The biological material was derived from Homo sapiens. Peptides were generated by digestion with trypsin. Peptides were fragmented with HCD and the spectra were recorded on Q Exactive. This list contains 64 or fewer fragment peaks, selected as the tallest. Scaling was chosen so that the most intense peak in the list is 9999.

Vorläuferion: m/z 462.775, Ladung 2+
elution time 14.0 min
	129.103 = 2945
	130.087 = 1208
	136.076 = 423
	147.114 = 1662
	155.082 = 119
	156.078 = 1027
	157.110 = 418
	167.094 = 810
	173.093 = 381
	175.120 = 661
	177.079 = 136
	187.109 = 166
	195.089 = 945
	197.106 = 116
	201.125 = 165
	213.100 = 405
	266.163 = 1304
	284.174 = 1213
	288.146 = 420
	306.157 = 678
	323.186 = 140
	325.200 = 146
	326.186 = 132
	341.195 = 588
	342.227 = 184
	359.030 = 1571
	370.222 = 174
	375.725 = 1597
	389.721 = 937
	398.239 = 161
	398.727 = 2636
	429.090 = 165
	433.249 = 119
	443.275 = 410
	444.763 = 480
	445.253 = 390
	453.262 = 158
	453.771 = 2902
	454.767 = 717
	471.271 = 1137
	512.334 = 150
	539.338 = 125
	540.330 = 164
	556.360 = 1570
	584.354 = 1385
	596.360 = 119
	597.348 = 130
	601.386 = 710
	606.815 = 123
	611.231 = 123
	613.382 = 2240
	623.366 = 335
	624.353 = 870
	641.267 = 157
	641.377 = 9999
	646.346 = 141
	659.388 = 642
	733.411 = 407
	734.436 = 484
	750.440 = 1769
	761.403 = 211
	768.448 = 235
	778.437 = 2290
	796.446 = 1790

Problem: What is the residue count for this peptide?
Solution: Residues: 9.

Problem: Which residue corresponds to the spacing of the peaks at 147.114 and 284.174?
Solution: Gap 137.060: histidine (H), residue mass 137.059.

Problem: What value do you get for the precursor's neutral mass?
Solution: From (m/z − 1.00728) × 2 we get 923.535 Da.

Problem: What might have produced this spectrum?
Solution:
1. RGGVTLGHK [99%]

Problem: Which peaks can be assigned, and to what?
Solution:
129.103 → y1-H2O
130.087 → y1-NH3
147.114 → y1
167.094 → int(GH-CO)
195.089 → int(GH)
197.106 → b2-NH3
201.125 → int(VT)
266.163 → y2-H2O
284.174 → y2
323.186 → y3-H2O
341.195 → y3
342.227 → a4
370.222 → b4
389.721 → b8²⁺
443.275 → a5
453.262 → b5-H2O
453.771 → precursor-H2O²⁺
471.271 → b5
556.360 → a6
584.354 → b6
613.382 → a7
623.366 → b7-H2O
624.353 → b7-NH3
641.377 → b7
750.440 → a8
761.403 → b8-NH3
768.448 → y8
778.437 → b8

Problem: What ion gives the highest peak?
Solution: The ion observed at m/z 641.377 is b7. It represents the first 7 residues (RGGVTLG), charge 1+.

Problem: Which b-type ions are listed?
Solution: b4, b5, b6, b7 and b8.